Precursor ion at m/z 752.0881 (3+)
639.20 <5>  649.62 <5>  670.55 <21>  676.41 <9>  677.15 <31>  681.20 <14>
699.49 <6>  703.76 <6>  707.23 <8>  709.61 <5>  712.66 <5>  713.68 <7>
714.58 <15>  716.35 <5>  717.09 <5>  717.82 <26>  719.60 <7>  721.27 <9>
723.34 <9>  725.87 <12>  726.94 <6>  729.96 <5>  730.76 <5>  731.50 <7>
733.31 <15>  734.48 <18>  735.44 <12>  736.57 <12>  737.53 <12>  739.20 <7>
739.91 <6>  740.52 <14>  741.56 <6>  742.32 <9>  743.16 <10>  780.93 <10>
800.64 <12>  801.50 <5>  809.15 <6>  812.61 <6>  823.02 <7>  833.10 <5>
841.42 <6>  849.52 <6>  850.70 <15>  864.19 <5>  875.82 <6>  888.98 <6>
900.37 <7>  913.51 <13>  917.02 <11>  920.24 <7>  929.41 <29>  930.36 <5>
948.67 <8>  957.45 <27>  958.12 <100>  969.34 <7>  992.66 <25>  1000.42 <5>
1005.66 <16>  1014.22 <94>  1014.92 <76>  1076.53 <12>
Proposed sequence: NILGGTVFRE[Carbamidomethyl]PIIC[Carbamidomethyl]KNIPR
Conf.: less likely
Alternatives: NILGGTVFREPIIC[Carbamidomethyl]K[Carbamidomethyl]NIPR [less likely]
The fragments leave the site open.
Precursor neutral mass: 2253.242 Da
What each peak is for the first candidate: 734.48 b13²⁺, 800.64 y12²⁺, 929.41 y15²⁺, 957.45 y16²⁺, 1014.22 y17²⁺

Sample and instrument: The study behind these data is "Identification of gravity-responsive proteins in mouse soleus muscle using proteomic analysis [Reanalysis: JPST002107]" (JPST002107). In terms of species, the sample is from Mus musculus. Sample details: strain: C57BL/6J; material: soleus muscle; treatment: hypergravity. The peptides come from proteins digested with trypsin. MS instrument: LTQ Orbitrap Elite. Expect fragment mass errors of up to 0.5 m/z.